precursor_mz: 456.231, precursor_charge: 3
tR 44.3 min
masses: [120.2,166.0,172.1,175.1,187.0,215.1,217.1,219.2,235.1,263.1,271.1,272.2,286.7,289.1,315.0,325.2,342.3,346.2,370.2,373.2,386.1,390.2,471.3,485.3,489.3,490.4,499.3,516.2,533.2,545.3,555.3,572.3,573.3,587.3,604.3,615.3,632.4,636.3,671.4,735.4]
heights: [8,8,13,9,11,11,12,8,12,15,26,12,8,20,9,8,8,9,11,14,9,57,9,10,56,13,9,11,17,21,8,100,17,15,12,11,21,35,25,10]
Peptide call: FDVGNVVM(ox)VTGGR
Certainty: confident
PTMs: oxidation on M8; Chemical formula: C58H95N17O19S; Explained intensity: 49%; Measured neutral mass: 1365.671 Da; Stretches of unproven order: F1-D2, V3-N5
Fragment assignments:
y1 175.1
y2-17 215.1
a2 235.1
b2 263.1
y3-18 271.1
y3 289.1
y4-17 373.2
y4 390.2
y5-18 471.3
y5 489.3
y5 13C 490.4
b5-17 516.2
b5 533.2
b6 632.4
y6 636.3
y7 735.4

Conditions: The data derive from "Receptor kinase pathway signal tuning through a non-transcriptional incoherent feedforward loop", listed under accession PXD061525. The sample was obtained from Arabidopsis thaliana. Sample conditions: treatment: CLE45 peptide; material: roots; dose: 20 nM; time: 3 h treatment; extract: anti-GFP immunoprecipitate, gel lane 15-250 kDa. Protein digestion was performed with trypsin. Data were collected on Orbitrap Fusion. The fragment scans are low resolution (about ±0.5 m/z).